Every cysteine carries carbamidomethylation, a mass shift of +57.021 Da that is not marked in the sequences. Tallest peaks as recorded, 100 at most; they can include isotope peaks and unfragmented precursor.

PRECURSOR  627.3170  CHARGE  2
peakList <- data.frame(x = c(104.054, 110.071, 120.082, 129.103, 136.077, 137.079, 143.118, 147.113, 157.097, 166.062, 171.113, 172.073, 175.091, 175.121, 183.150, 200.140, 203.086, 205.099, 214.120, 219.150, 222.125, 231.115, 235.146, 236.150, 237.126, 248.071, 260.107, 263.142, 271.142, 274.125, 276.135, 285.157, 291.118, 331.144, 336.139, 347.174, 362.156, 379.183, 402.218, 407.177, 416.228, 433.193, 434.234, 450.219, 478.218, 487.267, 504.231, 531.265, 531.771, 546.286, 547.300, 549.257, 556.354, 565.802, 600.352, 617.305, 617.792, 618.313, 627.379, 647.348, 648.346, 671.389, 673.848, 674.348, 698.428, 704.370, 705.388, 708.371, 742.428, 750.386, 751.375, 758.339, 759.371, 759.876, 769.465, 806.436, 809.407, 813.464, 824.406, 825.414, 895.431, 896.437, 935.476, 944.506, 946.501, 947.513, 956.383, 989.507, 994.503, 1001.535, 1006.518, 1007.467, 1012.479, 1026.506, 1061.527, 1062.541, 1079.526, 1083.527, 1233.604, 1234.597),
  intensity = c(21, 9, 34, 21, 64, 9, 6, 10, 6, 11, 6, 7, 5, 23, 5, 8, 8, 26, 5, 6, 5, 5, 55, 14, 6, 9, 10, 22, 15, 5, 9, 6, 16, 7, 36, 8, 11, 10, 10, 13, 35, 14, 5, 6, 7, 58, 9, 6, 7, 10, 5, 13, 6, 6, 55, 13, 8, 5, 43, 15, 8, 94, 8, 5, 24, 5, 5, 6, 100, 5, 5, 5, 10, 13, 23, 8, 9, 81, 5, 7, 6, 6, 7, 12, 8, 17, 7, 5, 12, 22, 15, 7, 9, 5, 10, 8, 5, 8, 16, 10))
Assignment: not identified
Neutral mass: 1252.619 Da

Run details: Sample from Homo sapiens. Experimental condition: strain: RKO; material: cell lysate; health: colorectal cancer; treatment: glyceraldehyde 3-phosphate. Protein cleavage by trypsin. Fragmentation was carried out by HCD, with Orbitrap Fusion Lumos as the instrument.